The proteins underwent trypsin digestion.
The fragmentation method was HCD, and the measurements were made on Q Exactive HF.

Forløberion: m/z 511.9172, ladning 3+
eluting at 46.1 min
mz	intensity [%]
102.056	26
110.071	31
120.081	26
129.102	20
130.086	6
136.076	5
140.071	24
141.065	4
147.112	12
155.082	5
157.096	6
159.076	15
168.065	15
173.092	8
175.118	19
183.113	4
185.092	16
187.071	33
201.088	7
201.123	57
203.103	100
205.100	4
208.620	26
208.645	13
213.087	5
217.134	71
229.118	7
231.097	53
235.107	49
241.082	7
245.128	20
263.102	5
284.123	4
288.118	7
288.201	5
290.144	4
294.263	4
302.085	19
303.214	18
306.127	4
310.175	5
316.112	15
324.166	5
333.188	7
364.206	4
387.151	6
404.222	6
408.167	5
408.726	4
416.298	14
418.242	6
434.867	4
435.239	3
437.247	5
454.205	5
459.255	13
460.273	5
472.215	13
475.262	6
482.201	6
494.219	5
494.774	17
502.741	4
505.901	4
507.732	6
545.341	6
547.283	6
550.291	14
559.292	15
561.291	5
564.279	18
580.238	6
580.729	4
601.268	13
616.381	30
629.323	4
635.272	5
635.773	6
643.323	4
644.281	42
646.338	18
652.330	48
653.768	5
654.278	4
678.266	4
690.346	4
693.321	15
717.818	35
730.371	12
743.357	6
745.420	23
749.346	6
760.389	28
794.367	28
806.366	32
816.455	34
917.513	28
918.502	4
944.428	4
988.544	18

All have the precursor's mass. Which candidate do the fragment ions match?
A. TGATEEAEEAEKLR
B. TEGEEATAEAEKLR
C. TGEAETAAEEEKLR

Answer B: TEGEEATAEAEKLR.

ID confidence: firm
Identified fragments: 175.118: y1; 288.201: y2; 416.298: y3; 545.341: y4; 616.381: y5; 745.420: y6; 816.455: y7; 408.726: y7++; 917.513: y8; 459.255: y8++; 988.544: y9; 494.774: y9++; 559.292: y10++; 652.330: y12++; 231.097: b2; 288.118: b3; 364.206: y6-H2O++; 550.291: y10-H2O++; 643.323: y12-H2O++; 213.087: b2-H2O; 203.103: a2; 316.112: internal-EGE; 387.151: internal-GEEA; 102.056: imm(E)